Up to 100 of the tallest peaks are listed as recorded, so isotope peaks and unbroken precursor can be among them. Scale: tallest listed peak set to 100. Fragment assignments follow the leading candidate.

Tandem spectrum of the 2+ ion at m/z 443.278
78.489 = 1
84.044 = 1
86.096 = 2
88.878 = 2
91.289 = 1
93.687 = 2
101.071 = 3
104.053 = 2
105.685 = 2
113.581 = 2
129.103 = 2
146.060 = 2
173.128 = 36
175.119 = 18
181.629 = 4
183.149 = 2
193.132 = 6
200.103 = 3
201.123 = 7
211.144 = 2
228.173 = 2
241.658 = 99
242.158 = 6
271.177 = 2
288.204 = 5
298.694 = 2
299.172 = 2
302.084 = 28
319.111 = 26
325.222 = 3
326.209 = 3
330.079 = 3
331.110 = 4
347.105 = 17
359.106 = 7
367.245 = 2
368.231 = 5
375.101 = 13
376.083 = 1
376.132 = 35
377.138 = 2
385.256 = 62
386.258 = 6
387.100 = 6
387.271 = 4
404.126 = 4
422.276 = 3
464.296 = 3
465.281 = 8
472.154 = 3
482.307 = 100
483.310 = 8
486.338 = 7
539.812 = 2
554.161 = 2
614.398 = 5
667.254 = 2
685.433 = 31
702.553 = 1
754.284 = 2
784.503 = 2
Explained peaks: 175.119: y1 +R; 288.204: y2 +L; 387.271: y3 +V; 486.338: y4 +V; 614.398: y5 +Q; 685.433: y6 +A; 784.503: y7 +V; 201.123: b2 +TV; 271.177: y2-NH3; 173.128: a2; 84.044: Q-NH3 immonium; 86.096: L/I immonium; 101.071: Q immonium
Proposed peptides:
- TVAQVVLR: 99%
Modifications: none; Chemical formula: C39H72N12O11; Explained intensity: 20%; Bonds covered: 7 of 7; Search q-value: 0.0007

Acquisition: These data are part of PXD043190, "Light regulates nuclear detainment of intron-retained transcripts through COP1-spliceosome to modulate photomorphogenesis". The sample was taken from Arabidopsis thaliana. Sample conditions: genotype: DCS2 overexpression (YFP tag); treatment: immunoprecipitation bait DCS2 (YFP tag). The enzyme used for digestion was trypsin. Run on Orbitrap Fusion, fragmented with HCD.